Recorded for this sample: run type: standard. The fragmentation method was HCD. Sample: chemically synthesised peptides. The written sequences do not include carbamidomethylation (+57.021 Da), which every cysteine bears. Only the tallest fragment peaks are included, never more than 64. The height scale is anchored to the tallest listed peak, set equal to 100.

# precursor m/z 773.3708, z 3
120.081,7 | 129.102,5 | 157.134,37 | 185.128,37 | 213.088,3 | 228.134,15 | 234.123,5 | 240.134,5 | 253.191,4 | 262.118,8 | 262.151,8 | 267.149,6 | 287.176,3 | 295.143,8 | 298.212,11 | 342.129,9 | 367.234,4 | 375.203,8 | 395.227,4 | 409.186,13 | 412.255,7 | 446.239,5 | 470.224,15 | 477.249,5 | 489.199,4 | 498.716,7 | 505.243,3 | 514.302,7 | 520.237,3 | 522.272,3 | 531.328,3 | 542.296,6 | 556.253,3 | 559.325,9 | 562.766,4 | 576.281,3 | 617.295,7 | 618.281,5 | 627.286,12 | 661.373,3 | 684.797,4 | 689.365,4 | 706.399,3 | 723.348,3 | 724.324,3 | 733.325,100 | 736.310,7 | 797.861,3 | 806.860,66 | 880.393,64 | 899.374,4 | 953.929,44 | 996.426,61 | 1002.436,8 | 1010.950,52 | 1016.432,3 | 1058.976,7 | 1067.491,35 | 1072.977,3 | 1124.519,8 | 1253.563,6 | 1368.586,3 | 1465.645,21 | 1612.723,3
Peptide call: ALLNFFFPDEKPYSEEESR
Chance of being right: 0.99
Molecular formula: C107H152N24O34
Error: +0.1 ppm
Bond coverage: 14 of 18
Observed mass: 2317.091 Da
Peak labels:
mz,ion
733.325,y12²⁺
806.860,y13²⁺
880.393,y14²⁺
996.426,y8
1010.950,y16²⁺
953.929,y15²⁺
185.128,b2
157.134,a2
1067.491,y17²⁺
1465.645,y12
470.224,int. PDEK
228.134,int. LN
409.186,int. NFF
627.286,y10²⁺
298.212,b3
342.129,int. PDE
559.325,b5
375.203,int. LNF
262.151,y2
295.143,int. FF
1124.519,y9
1002.436,y16-NH3²⁺
262.118,int. NF
498.716,y8²⁺
1058.976,y17-NH3²⁺
120.081,imm F
412.255,b4
736.310,y6
1253.563,y10
542.296,b5-NH3
267.149,int. FF-CO
234.123,int. NF-CO
618.281,y10-H2O²⁺
689.365,b6-NH3
395.227,b4-NH3
684.797,y11²⁺
899.374,y7
562.766,y9²⁺
489.199,int. FPDE
724.324,y12-H2O²⁺
520.237,y4
522.272,int. LNFF
531.328,a5
797.861,y13-H2O²⁺
1612.723,y13
556.253,int. NFFF
1368.586,y11
213.088,int. PD